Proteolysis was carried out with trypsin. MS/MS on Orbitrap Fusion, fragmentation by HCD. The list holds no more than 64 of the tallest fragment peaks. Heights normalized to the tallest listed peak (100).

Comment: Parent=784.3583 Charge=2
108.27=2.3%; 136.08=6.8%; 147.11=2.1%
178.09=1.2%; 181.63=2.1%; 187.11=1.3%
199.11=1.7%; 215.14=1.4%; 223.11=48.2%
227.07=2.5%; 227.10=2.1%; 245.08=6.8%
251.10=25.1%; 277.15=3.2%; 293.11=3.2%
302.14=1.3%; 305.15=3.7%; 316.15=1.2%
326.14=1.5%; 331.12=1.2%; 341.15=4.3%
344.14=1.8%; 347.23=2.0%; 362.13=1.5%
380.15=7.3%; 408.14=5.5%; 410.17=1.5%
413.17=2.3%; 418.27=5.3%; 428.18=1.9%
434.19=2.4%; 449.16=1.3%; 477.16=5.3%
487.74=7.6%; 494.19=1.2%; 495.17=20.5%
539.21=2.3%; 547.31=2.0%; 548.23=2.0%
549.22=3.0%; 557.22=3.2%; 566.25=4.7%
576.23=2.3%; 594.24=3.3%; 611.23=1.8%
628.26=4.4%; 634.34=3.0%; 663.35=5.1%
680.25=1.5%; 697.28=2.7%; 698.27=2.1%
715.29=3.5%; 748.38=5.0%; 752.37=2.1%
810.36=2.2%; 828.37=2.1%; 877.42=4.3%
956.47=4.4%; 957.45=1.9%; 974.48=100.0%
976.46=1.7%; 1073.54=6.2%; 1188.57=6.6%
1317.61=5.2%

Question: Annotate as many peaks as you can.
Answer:
974.48,y9
223.11,a2
251.10,b2
495.17,b4
487.74,y9(2+)
380.15,b3
136.08,immonium Y
245.08,internal ED
1188.57,y11
1073.54,y10
408.14,internal YED
418.27,y4
477.16,b4-18
1317.61,y12
748.38,y7
566.25,a5
628.26,internal PENSEA
956.47,y9-18
877.42,y8
341.15,internal PEN
594.24,b5
293.11,internal YE
557.22,internal PENSE
634.34,y6
227.07,internal ED-18
576.23,b5-18
227.10,internal PE
147.11,y1
347.23,y3
547.31,y5
428.18,internal PENS
957.45,y9-17
344.14,internal EDV
199.11,internal PE-28
362.13,b3-18
326.14,internal EDV-18
331.12,internal ENS

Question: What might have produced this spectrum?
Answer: SYEDVPENSEASLK (confidence 0.99)

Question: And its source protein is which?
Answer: Probable cysteine protease RD21B (RD21B, Q9FMH8), residues 248 to 261 (shared; other genes: 2).